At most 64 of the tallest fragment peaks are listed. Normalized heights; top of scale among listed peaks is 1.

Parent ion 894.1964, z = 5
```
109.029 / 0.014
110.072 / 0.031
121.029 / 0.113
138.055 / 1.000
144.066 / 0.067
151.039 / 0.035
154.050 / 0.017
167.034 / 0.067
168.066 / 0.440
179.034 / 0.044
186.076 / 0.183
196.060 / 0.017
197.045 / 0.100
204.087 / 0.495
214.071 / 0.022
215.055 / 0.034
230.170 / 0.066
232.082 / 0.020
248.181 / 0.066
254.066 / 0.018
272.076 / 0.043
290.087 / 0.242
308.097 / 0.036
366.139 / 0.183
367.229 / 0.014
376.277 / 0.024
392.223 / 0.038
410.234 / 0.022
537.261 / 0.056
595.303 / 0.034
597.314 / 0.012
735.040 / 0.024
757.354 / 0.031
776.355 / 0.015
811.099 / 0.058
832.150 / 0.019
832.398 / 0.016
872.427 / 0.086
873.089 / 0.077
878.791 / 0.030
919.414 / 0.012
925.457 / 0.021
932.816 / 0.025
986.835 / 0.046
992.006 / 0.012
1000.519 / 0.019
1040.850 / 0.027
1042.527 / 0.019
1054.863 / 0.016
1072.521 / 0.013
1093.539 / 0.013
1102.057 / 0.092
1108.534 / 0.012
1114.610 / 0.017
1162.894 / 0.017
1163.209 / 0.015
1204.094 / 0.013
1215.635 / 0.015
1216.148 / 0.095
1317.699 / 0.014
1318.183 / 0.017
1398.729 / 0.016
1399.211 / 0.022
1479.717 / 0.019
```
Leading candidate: [TMT6plex]-HTEQAEFHVSDNK[TMT6plex], glycosylated (about 2467 Da of glycan, composition uncertain)
Estimated confidence: fairly confident
Precursor neutral mass: 4465.946 Da
Peaks accounted for: 110.07 immonium H | 138.06 HexNAc fragment | 144.07 HexNAc fragment | 168.07 HexNAc-2H2O | 186.08 HexNAc-H2O | 204.09 HexNAc | 230.17 intact tag | 366.14 HexHexNAc | 367.23 b1 | 376.28 y1 | 597.31 b3 | 735.04 Y1^3 | 925.46 b6 | 1000.52 Y0^2 | 1072.52 b7 | 1102.06 Y1^2

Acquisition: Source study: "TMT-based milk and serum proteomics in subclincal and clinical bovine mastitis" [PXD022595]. Sample organism: Bos taurus. Conditions of this sample: material: serum. Cleaved with trypsin. For these measurements the instrument was Q Exactive.